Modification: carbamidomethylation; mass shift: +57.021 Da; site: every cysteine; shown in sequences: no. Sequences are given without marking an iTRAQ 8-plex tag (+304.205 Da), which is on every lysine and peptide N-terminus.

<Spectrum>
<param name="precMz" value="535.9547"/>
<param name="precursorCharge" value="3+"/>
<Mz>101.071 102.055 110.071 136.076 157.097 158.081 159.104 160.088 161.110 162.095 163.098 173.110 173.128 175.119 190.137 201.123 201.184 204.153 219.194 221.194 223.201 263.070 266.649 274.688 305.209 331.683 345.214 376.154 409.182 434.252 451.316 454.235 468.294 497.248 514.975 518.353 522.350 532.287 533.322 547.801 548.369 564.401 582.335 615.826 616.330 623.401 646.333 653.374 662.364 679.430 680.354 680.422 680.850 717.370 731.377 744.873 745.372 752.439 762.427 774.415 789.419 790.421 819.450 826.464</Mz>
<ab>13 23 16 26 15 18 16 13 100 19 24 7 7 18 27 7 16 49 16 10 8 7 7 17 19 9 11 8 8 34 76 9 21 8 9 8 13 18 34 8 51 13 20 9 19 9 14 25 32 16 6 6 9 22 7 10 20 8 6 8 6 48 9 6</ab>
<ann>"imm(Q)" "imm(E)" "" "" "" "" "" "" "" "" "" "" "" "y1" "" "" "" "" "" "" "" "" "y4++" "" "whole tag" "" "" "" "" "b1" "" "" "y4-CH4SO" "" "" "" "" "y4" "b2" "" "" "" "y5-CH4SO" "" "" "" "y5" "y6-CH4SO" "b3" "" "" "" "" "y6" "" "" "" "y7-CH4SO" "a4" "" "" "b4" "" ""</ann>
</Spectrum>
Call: EVEQVANPIM(ox)R 0.99
Modifications: oxidation on M10
Error: -4.7 ppm
Bond coverage: 8 of 10
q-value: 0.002
From protein: BiP (Q41074)
Location: 627-637
Species: Phaeodactylum tricornutum

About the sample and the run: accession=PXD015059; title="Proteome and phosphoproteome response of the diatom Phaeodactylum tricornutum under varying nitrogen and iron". Sample organism: Phaeodactylum tricornutum. Digestion: trypsin. Measured on LTQ Orbitrap Velos.